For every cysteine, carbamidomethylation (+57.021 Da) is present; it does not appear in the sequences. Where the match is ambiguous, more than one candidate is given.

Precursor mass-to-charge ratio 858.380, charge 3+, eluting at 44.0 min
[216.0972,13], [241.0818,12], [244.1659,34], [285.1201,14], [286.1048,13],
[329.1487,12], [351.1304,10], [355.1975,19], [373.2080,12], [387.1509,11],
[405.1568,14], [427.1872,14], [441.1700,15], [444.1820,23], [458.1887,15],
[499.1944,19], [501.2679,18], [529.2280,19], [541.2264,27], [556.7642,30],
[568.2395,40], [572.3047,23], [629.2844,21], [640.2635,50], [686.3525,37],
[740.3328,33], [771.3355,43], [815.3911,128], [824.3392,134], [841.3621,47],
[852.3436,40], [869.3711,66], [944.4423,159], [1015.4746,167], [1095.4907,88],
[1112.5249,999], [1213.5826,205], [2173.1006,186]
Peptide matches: {"QAEEQANASQSSETPAEENAQEPK": "high"}
Modifications: none; Share of listed intensity explained: 76%; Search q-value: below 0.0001; Precursor neutral mass: 2572.118 Da; Order not fixed by the main ion series: Q1-E3, Q5-N7, A8-E13, P23-K24
Peaks accounted for:
1112.5249 → y10
1213.5826 → y11
1015.4746 → y9
944.4423 → y8
815.3911 → y7
1095.4907 → y10-NH3
640.2635 → b6-NH3
771.3355 → b7
568.2395 → b5-H2O
686.3525 → y6
244.1659 → y2
556.7642 → y10 2+
541.2264 → internal-PAEEN
572.3047 → y5
355.1975 → y3-H2O
501.2679 → y4
458.1887 → b4
441.1700 → b4-NH3
216.0972 → internal-SQ
373.2080 → y3
329.1487 → b3
387.1509 → internal-EEQ

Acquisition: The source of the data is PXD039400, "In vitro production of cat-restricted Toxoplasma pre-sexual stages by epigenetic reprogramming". Species listed for the study: Homo sapiens and Toxoplasma gondii RH. Digestion enzyme: trypsin. Which instrument? Q Exactive HF.